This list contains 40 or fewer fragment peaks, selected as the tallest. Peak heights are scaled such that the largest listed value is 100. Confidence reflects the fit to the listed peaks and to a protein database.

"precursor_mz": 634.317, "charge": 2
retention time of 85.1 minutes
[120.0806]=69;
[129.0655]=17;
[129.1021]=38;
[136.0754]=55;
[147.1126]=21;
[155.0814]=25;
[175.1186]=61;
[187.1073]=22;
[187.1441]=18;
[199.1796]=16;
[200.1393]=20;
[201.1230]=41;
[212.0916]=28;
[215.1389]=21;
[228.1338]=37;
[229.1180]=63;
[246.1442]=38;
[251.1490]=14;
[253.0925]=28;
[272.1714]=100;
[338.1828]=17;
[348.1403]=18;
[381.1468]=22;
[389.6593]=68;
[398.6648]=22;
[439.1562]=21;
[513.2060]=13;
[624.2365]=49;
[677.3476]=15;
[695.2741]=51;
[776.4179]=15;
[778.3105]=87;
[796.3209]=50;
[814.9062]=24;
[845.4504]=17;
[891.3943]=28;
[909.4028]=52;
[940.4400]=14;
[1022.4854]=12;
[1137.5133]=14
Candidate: HDADGQATLLNL - 99%
Mods: none; Formula: C53H86N16O20; Calculated mass: 1266.6204 Da; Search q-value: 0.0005; Termini: one end was not made by the enzyme
Peak assignments:
mz,ion
246.1442,y2
253.0925,b2
439.1562,b4
624.2365,b6
695.2741,b7
348.1403,b7++
796.3209,b8
398.6648,b8++
909.4028,b9
1022.4854,b10
228.1338,y2-H2O
229.1180,y2-NH3
778.3105,b8-H2O
389.6593,b8-H2O++
891.3943,b9-H2O
187.1441,int. TL-CO
215.1389,int. TL

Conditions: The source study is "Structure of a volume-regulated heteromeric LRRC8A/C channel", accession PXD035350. Organisms in this study: Homo sapiens and Mus musculus. The enzyme used for digestion was trypsin. MS/MS acquired on Orbitrap Exploris 480.